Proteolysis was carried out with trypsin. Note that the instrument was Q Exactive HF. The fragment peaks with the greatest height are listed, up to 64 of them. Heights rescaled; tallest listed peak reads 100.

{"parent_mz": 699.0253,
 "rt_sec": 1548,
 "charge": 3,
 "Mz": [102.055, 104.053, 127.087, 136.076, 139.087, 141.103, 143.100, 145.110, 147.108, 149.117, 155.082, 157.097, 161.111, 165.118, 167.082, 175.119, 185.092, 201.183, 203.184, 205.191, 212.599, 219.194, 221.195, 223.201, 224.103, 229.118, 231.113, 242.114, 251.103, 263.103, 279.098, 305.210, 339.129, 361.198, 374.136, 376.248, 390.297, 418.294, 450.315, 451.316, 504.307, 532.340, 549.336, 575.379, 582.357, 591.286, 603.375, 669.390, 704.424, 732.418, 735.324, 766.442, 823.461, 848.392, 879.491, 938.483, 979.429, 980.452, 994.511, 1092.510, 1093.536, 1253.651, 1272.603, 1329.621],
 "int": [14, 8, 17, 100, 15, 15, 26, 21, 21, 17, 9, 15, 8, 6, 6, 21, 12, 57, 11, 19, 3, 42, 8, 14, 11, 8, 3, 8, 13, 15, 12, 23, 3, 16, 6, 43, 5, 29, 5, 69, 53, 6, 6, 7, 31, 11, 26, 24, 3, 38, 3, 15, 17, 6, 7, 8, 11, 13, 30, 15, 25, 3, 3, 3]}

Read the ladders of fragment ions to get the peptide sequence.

From precursor m/z 699.0253 and charge 3+, the neutral mass comes to 2094.054 Da.

The y series is read from the C-terminus and starts from water plus a proton (19.018):
y1 451.316: +432.298 = K(+304.21)
y2 582.357: +131.041 = M
y3 669.390: +87.033 = S
y4 766.442: +97.052 = P
y5 823.461: +57.019 = G
y6 938.483: +115.022 = D
From the end of the y ladder to the whole peptide (MH+): 1156.58 = residues left unassigned

b series | from N-terminus | start H+ (1.007):
b1 376.248: +375.241 = A with the terminal +304.21
b2 504.307: +128.059 = Q
b3 603.375: +99.068 = V
b4 732.418: +129.043 = E
b5 879.491: +147.073 = F
b6 994.511: +115.020 = D
b8 1272.603: +278.092 = a mass that would fit D + Y, or F + M, or M + M(+15.99)
b9 1329.621: +57.018 = G

Across the two ladders, b 994.511 to the complement of y 938.483: 163.07 = Y

The match is [iTRAQ8plex]-AQVEFDYDGPSMK[iTRAQ8plex] (calculated mass 2094.055 Da).

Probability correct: 99%
Interpreted peaks: 102.055: imm(E) | 104.053: imm(M) | 127.087: internal GP-CO | 136.076: imm(Y) | 155.082: internal GP | 157.097: internal PS-CO | 167.082: internal PS-H2O | 185.092: internal PS | 224.103: internal GPS-H2O | 229.118: internal VE | 242.114: internal GPS | 251.103: internal DY-CO | 263.103: internal FD | 279.098: internal DY | 305.210: intact tag | 376.248: b1 | 451.316: y1 | 504.307: b2 | 575.379: a3 | 582.357: y2 | 603.375: b3 | 669.390: y3 | 704.424: a4 | 732.418: b4 | 766.442: y4 | 823.461: y5 | 879.491: b5 | 938.483: y6 | 994.511: b6 | 1272.603: b8 | 1329.621: b9